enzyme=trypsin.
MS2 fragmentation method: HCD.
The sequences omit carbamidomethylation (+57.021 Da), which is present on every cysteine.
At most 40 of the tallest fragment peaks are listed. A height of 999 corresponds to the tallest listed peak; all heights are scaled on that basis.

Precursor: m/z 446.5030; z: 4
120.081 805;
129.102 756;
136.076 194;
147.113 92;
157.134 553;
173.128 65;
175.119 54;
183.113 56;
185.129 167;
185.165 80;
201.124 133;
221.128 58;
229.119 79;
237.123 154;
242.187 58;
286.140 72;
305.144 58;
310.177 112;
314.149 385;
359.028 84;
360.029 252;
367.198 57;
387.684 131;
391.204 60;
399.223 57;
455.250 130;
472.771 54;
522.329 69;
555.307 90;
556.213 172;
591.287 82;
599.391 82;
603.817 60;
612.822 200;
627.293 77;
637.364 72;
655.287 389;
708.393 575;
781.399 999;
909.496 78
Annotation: 147.113 = y1 +K, 310.177 = y2 +Y, 367.198 = y3 +G, 472.771 = b9(2+), 129.102 = y1-H2O, 136.076 = imm(Y)
Top hit: STLVHHGVIYVPLGYK
Est. probability: 0.55
Competing matches: something else (0.45)
Measured neutral mass: 1781.983 Da